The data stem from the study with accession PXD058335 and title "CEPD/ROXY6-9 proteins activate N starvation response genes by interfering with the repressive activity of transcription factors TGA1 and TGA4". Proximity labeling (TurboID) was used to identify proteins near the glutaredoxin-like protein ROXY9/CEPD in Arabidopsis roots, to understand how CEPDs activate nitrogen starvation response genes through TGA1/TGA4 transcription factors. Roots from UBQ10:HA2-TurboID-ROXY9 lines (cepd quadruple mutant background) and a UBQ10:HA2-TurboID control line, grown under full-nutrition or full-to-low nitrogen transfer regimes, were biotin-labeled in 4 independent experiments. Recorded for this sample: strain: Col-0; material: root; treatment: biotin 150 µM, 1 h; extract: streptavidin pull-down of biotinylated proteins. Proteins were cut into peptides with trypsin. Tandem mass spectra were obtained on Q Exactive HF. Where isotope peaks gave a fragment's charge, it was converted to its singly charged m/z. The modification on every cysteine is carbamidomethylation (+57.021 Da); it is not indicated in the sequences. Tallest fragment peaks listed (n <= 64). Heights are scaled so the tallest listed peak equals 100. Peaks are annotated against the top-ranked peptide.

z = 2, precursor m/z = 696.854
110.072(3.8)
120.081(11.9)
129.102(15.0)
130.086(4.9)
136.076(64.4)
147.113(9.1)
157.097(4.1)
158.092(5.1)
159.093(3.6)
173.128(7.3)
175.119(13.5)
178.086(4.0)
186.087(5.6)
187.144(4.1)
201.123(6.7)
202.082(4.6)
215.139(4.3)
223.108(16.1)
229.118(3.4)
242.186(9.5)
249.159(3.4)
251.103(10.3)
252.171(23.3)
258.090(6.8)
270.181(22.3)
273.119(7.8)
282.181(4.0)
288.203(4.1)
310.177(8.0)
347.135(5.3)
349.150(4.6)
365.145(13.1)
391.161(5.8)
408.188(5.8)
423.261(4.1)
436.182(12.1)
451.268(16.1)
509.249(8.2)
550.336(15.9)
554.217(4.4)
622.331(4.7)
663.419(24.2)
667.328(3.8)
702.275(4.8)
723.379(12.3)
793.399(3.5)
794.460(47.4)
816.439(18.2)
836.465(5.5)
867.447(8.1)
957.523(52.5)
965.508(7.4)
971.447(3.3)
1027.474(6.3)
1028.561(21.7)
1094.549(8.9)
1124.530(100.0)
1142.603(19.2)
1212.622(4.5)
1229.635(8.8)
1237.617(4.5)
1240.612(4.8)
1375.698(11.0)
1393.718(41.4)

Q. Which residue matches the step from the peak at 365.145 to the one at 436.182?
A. For a gap of 71.037, the match is alanine (A), with residue mass 71.037.

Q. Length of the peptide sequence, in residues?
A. Peptide length = 11 residues.

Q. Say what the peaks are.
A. {"175.119": "y1 +R", "288.203": "y2 +I", "451.268": "y3 +Y", "550.336": "y4 +V", "663.419": "y5 +L", "794.460": "y6 +M", "957.523": "y7 +Y", "1028.561": "y8 +A", "1142.603": "y9 +N", "1229.635": "y10 +S", "251.103": "b2 +YS", "365.145": "b3 +N", "436.182": "b4 +A", "158.092": "y1-NH3", "347.135": "b3-H2O", "223.108": "a2", "408.188": "a4", "186.087": "int(NA)", "202.082": "int(SN)", "273.119": "int(SNA)", "349.150": "int(NAY)", "136.076": "Y immonium"}

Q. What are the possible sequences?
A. YSNAYMLVYIR, probability 99%

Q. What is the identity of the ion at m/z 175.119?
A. m/z 175.119 = y1; the last residue (R), charge 1+.

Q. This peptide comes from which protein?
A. Ubiquitin C-terminal hydrolase 12 (UBP12, Q9FPT1), residues 513 to 523 (not unique: other genes encoding it, 6).

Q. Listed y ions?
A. y1, y2, y3, y4, y5, y6, y7, y8, y9 and y10.

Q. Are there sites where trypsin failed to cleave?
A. No missed sites.